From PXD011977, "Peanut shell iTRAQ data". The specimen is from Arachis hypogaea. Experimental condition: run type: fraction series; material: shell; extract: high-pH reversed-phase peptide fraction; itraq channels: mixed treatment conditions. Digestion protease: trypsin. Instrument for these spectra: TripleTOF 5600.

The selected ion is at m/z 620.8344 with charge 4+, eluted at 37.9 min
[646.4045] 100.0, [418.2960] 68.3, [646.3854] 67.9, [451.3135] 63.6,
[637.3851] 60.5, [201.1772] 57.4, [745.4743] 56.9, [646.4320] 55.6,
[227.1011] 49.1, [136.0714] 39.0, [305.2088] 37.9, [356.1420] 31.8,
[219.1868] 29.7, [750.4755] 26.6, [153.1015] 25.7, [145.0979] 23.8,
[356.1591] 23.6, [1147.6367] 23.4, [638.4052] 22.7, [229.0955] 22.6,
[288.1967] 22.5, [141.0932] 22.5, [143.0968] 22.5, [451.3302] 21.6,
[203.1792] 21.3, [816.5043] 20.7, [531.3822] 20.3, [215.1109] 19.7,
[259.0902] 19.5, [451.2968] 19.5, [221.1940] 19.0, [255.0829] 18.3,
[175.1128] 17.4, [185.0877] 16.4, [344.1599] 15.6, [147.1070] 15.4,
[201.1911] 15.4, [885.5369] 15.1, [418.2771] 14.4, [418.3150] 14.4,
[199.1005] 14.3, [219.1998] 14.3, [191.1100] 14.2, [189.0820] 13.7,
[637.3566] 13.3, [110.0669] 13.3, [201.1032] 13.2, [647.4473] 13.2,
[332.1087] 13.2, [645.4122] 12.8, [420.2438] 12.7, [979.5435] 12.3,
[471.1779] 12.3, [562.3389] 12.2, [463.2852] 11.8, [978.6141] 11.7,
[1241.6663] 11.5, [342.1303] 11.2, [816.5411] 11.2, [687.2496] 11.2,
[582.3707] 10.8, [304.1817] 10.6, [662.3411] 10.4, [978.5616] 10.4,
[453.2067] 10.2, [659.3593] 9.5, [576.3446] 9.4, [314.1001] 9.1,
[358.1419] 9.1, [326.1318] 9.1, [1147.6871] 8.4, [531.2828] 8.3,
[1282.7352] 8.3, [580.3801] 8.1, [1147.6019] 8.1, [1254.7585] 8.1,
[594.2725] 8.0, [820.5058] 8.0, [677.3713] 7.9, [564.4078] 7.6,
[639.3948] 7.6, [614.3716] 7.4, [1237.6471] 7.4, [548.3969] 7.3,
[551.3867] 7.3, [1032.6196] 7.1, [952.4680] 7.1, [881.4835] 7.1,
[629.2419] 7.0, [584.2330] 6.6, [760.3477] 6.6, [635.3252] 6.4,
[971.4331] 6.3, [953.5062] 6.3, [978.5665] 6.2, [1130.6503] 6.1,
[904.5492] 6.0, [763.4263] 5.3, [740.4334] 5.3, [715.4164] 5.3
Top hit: [iTRAQ8plex]-LLDVASEDPEEPMIGEK[iTRAQ8plex]
Confidence: 99%
PTMs: an iTRAQ 8-plex tag on the N-terminus and an iTRAQ 8-plex tag on K17 | Elemental formula: C94[13C]14H178N24[15N]2O37S | Monoisotopic mass: 2479.2977 Da | Precursor mass error: +4.3 ppm | Share of listed intensity explained: 29% | Backbone bonds with an ion: 10 of 16 | Precursor neutral mass: 2479.308 Da
What each peak is:
451.3135  y1+
637.3851  y3+
750.4755  y4+
978.5616  y6+
418.2960  b1+
531.3822  b2+
646.4045  b3+
745.4743  b4+
816.5043  b5+
1147.6019  b8+
885.5369  b6-H2O+
314.1001  int SED-H2O
332.1087  int SED
342.1303  int EDP
356.1420  int PEE
358.1419  int EPM
584.2330  int PEEPM